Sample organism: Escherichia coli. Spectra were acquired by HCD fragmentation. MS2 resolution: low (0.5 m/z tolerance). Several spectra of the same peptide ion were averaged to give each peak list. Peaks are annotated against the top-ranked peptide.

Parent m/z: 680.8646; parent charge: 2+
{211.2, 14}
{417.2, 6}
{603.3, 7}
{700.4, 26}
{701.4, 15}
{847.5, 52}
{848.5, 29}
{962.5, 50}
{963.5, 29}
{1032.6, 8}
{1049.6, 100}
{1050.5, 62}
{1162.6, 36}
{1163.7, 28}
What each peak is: 700.4 = y7, 847.5 = y8 +F, 962.5 = y9 +N[Deamidated], 1049.6 = y10 +S, 1162.6 = y11 +L, 1032.6 = y10-17, 701.4 = y7 M+1, 848.5 = y8 M+1, 963.5 = y9 M+1, 1050.5 = y10 M+1, 1163.7 = y11 M+1
Peptide: TPLSN[Deamidated]FNVGAIAR
P(correct): 55%
Not ruled out: TPLSNFN[Deamidated]VGAIAR 30%
Organism: Escherichia coli